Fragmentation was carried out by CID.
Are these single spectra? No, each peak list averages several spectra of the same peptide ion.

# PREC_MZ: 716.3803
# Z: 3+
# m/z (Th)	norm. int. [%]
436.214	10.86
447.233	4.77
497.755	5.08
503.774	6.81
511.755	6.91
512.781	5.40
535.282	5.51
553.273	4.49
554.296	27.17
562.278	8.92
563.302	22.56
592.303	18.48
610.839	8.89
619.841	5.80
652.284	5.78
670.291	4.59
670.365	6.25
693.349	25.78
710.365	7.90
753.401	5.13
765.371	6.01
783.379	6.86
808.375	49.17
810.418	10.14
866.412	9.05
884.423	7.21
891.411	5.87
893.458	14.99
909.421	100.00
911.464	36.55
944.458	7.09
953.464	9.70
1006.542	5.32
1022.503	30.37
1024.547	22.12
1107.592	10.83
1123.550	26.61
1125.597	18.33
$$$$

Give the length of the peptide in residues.
21 amino acid residues.

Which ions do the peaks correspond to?
436.214	y4
535.282	y5
592.303	y6
693.349	y7
808.375	y8
909.421	y9
1022.503	y10
511.755	y10++
1123.550	y11
562.278	y11++
953.464	y19++
753.401	b7
810.418	b8
911.464	b9
1024.547	b10
512.781	b10++
1125.597	b11
563.302	b11++
619.841	b12++
670.365	b13++
891.411	y9-H2O
553.273	y11-H2O++
944.458	y19-H2O++
893.458	b9-H2O
447.233	b9-H2O++
1006.542	b10-H2O
503.774	b10-H2O++
1107.592	b11-H2O
554.296	b11-H2O++
610.839	b12-H2O++
710.365	prec-H2O+++

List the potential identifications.
IKPDLDAGTITITDTGVGMTK
Match confidence: confident

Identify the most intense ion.
The peak at m/z 909.421 is y9: the last 9 residues (TDTGVGMTK), charge 1+.